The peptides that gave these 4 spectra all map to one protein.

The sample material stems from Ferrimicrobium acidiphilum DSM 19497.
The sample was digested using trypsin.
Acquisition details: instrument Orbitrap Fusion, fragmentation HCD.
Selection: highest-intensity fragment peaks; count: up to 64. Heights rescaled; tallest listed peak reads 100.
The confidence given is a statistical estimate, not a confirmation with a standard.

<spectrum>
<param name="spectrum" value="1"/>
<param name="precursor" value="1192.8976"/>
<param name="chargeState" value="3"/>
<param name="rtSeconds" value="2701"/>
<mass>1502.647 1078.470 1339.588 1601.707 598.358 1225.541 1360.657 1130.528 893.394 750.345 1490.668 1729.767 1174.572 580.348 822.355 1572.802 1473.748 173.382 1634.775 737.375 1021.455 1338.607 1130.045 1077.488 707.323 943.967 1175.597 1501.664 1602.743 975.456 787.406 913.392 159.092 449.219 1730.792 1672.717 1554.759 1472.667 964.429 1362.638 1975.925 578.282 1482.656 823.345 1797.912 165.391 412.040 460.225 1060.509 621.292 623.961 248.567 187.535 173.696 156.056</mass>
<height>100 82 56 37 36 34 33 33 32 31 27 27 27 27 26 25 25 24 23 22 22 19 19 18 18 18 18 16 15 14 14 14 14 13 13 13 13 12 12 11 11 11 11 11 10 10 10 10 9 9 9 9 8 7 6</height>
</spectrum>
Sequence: IVGGVATPSGN[Deamidated]GYWLVSSTGAVYNFGGAAN[Deamidated]EGDTASK 0.90
Explained peaks: [(159.092, "imm. W"), (578.282, "y6"), (580.348, "b7-H2O"), (598.358, "b7"), (707.323, "y7"), (822.355, "y8"), (893.394, "y9"), (964.429, "y10"), (1021.455, "y11"), (1078.470, "y12"), (1174.572, "b13"), (1225.541, "y13"), (1339.588, "y14"), (1360.657, "b14"), (1473.748, "b15"), (1502.647, "y15"), (1572.802, "b16"), (1601.707, "y16"), (1729.767, "y18")]

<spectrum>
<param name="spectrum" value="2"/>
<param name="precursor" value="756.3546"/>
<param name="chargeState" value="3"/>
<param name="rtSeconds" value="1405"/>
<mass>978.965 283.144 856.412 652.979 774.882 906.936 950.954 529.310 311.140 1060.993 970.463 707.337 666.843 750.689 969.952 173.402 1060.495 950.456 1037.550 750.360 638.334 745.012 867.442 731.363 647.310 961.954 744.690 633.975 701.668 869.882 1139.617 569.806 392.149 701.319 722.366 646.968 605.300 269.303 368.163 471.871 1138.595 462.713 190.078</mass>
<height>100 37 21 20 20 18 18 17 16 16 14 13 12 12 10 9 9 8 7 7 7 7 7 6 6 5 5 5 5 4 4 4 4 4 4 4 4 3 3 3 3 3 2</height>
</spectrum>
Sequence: FYGSTYSQ[Deamidated]GHTGLGGSHPISGR 0.99
Explained peaks: [(283.144, "a2"), (311.140, "b2"), (368.163, "b3"), (529.310, "y5"), (569.806, "y12^2"), (633.975, "y19^3"), (638.334, "y13^2"), (652.979, "y20^3"), (666.843, "y14^2"), (707.337, "y21^3"), (722.366, "y15-H2O^2"), (731.363, "y15^2"), (750.360, "p-H2O^3"), (750.689, "p-NH3^3"), (774.882, "y16^2"), (856.412, "y17^2"), (867.442, "y9"), (869.882, "b17^2"), (906.936, "y18^2"), (950.456, "y19^2"), (950.954, "y19^2 iso1"), (969.952, "y20-H2O^2"), (970.463, "y20-NH3^2"), (978.965, "y20^2"), (1037.550, "y11"), (1060.495, "y21^2"), (1060.993, "y21^2 iso1"), (1138.595, "y12")]

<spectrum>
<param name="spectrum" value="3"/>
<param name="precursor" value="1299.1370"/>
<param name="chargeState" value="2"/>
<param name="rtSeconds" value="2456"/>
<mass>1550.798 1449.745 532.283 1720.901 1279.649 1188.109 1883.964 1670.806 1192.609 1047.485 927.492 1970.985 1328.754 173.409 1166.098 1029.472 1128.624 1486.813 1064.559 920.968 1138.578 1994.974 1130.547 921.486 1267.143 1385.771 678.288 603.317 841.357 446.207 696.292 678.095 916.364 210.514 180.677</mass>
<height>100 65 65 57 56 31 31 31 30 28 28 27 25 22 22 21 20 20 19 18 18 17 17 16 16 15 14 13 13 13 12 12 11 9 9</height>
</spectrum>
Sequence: FAGSTYSYGITGLSGAHPLNAPIVGM[Oxidation] 0.99
Explained peaks: [(446.207, "b5-H2O"), (532.283, "y5"), (603.317, "y6"), (696.292, "b7-H2O"), (927.492, "y9"), (1029.472, "b10-H2O"), (1047.485, "b10"), (1064.559, "y10"), (1128.624, "y12-CH4SO"), (1138.578, "b23^2"), (1188.109, "b24^2"), (1192.609, "y12"), (1267.143, "p-CH4SO^2"), (1279.649, "y13"), (1449.745, "y15"), (1550.798, "y16"), (1670.806, "b17"), (1720.901, "y18"), (1883.964, "y19"), (1970.985, "y20"), (1994.974, "b20")]

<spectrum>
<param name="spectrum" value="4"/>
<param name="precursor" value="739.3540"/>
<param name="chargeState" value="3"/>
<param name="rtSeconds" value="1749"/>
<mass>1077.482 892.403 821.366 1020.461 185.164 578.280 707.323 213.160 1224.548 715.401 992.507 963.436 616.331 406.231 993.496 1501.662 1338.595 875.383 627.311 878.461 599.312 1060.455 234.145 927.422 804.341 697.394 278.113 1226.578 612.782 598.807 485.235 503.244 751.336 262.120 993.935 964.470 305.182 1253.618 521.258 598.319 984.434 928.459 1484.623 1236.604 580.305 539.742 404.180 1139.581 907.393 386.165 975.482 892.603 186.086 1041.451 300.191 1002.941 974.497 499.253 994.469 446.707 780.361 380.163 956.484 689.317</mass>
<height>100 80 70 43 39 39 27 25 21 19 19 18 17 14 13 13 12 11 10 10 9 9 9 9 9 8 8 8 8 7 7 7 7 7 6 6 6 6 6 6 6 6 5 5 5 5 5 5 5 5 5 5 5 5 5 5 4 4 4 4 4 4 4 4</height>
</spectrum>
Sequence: LVSSTGAVYNFGGAANEGDTASK 0.99
Explained peaks: [(185.164, "a2"), (186.086, "internal AN"), (213.160, "b2"), (234.145, "y2"), (262.120, "internal NF"), (278.113, "internal YN"), (300.191, "b3"), (305.182, "y3"), (386.165, "internal AANE"), (406.231, "y4"), (446.707, "y9^2"), (503.244, "y5-H2O"), (521.258, "y5"), (578.280, "y6"), (598.319, "b7-H2O"), (612.782, "y13^2"), (616.331, "b7"), (689.317, "y7-H2O"), (697.394, "b8-H2O"), (707.323, "y7"), (715.401, "b8"), (751.336, "y15^2"), (804.341, "y8-NH3"), (821.366, "y8"), (875.383, "y9-NH3"), (878.461, "b9"), (892.403, "y9"), (963.436, "y10"), (974.497, "b10-H2O"), (975.482, "b10-NH3"), (992.507, "b10"), (993.935, "y21-NH3^2"), (1020.461, "y11"), (1060.455, "y12-NH3"), (1077.482, "y12"), (1139.581, "b11"), (1224.548, "y13"), (1236.604, "b13-NH3"), (1253.618, "b13"), (1338.595, "y14"), (1484.623, "y15-NH3"), (1501.662, "y15")]

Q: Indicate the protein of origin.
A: SCP domain-containing protein (FEAC_26540, A0A0D8FR53).

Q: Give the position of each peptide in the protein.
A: FAGSTYSYGITGLSGAHPLNAPIVGM (135-160), FYGSTYSQGHTGLGGSHPISGR (237-258), IVGGVATPSGNGYWLVSSTGAVYNFGGAANEGDTASK (259-295), LVSSTGAVYNFGGAANEGDTASK (273-295).

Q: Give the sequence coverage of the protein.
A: Out of 618 residues, 85; that is 14%.